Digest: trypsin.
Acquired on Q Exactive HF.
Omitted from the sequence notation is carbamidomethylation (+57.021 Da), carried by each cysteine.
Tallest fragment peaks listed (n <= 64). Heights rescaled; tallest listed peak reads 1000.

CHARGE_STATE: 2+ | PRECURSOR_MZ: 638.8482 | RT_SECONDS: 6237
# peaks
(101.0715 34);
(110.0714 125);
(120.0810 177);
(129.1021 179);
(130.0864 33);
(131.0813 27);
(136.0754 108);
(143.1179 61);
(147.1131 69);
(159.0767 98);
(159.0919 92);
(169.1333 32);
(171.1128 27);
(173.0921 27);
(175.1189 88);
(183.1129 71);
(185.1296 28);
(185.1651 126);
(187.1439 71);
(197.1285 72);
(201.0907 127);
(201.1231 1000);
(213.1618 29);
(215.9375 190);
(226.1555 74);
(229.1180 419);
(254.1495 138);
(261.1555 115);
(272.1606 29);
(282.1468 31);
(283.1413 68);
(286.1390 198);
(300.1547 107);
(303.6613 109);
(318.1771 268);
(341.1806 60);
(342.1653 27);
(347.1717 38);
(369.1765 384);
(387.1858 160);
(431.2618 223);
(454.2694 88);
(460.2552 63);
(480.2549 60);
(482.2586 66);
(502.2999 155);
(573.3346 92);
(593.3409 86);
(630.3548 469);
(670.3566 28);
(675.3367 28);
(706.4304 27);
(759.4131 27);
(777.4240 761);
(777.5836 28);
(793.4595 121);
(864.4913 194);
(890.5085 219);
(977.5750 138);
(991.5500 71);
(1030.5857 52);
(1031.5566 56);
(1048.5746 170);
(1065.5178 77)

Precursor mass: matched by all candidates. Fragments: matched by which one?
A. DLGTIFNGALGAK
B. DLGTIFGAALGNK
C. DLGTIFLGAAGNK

DLGTIFGAALGNK, labeled B. Match counts for b and y ions: 9 for A, 14 for B and 12 for C.

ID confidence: 99%
Matched peaks:
120.0810,Imm-F
129.1021,y1-H2O
130.0864,y1-NH3
131.0813,internal GT-CO
143.1179,internal LG-CO
147.1131,y1
159.0767,internal GT
171.1128,internal LG
185.1296,internal AL
201.1231,a2
229.1180,b2
254.1495,internal LGT-H2O
261.1555,y2
272.1606,internal LGT
286.1390,b3
318.1771,y3
347.1717,internal FGAA
369.1765,b4-H2O
387.1858,b4
431.2618,y4
482.2586,b5-H2O
502.2999,y5
573.3346,y6
630.3548,y7
777.4240,y8
890.5085,y9
991.5500,y10
1031.5566,y11-NH3
1048.5746,y11